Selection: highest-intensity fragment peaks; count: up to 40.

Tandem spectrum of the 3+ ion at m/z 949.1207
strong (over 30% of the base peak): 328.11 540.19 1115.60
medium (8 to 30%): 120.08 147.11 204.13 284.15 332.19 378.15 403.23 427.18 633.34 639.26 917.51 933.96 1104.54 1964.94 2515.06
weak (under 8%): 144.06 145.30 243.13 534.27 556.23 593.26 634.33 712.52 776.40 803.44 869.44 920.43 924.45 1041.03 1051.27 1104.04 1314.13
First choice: [Gln->pyro-Glu]-QTPDDVEIVEGEFDDKEIAVVMAQGK
Match confidence: 0.90
Alternative assignments: none
Error: +1.0 ppm; Intensity explained: 60%; Bond coverage: 10 of 25; Measured neutral mass: 2844.340 Da; Residues whose order the peaks leave open: Q1-D5, E7-I8, V9-I18, A19-V20
Explained peaks:
  120.08 imm. F
  147.11 y1
  204.13 y2
  328.11 int PDD
  332.19 y3
  403.23 y4
  427.18 int PDDV
  534.27 y5
  540.19 b5
  556.23 int PDDVE
  633.34 y6
  639.26 b6
  803.44 y8
  924.45 y17-H2O^2+
  1104.04 y20^2+
  1964.94 y18

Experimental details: Organism(s): Trypanosoma brucei. Experimental condition: material: cells; time: bloodstream form. enzyme=trypsin. Data were collected on Q Exactive. Fragment peaks have been charge-reduced to 1+ wherever their charge could be determined.